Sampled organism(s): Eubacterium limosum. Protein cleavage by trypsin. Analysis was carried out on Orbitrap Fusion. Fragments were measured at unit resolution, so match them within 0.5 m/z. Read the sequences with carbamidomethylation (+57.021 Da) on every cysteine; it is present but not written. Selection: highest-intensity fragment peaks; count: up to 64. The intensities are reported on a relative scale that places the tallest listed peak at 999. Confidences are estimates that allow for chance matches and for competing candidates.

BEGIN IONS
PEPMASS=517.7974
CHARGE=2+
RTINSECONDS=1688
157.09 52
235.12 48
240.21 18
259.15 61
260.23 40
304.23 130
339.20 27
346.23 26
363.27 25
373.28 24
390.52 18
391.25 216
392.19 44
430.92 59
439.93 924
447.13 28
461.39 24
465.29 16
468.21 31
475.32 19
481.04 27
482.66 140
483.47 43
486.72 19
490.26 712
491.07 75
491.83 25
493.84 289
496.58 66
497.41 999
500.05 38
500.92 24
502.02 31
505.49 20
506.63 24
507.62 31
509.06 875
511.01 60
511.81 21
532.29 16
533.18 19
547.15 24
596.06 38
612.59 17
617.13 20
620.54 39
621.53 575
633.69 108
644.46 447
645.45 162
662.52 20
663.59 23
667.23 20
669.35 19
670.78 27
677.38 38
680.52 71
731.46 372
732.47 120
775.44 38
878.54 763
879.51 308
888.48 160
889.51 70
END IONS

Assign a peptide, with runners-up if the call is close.
1. GVFSPSSIIK (confidence 99%)

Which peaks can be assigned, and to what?
157.09 → b(2)
260.23 → y(2)
304.23 → b(3)
363.27 → a(4)
391.25 → b(4)
392.19 → b(4) M+1
439.93 → y(8)++
509.06 → precursor-H2O++
644.46 → y(6)
645.45 → y(6) M+1
731.46 → y(7)
732.47 → y(7) M+1
775.44 → b(8)
878.54 → y(8)
879.51 → y(8) M+1
888.48 → b(9)
889.51 → b(9) M+1